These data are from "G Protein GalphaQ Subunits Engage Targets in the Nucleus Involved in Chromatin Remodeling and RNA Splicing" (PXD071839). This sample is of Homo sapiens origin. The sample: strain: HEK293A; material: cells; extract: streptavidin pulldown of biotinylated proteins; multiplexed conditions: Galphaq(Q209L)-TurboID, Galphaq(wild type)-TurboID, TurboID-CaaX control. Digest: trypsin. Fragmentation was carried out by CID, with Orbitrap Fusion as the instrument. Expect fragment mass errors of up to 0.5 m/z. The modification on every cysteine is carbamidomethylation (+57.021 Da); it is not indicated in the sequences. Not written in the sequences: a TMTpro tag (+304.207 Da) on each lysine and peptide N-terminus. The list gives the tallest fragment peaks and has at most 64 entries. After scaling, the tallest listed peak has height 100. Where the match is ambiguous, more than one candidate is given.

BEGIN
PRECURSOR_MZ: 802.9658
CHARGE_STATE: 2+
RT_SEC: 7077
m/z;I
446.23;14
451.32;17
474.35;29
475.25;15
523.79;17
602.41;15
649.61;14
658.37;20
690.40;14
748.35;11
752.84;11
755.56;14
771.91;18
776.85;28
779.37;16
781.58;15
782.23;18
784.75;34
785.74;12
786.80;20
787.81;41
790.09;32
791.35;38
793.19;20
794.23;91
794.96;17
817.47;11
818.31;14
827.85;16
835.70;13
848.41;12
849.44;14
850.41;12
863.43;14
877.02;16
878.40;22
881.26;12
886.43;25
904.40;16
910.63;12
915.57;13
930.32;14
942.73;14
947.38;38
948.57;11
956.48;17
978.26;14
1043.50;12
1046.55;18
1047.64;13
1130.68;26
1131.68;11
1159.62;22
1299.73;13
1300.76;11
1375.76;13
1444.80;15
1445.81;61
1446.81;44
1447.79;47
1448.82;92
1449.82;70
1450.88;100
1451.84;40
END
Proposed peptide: GLSQQEVISALR (99%)
Chemical formula: C63[13C]7H122N18[15N]2O22 | Calculated monoisotopic mass: 1603.9218 Da | Share of listed intensity explained: 22% | Cleavages seen: 7 of 11 | Taxon: Homo sapiens | Precursor neutral mass: 1603.917 Da | Order not shown by the fragments: G1-L2, S9-R12
Identified fragments: y4 at 446.23, y6 at 658.37, b4 at 690.40, prec-H2O 2+ at 794.23, b5 at 818.31, y8 at 915.57, b6 at 947.38, b6 isotope at 948.57, y9 at 1043.50, b7 at 1046.55, b7 isotope at 1047.64, y10 at 1130.68, y10 isotope at 1131.68, b8 at 1159.62, b10-H2O at 1299.73, b10-H2O isotope at 1300.76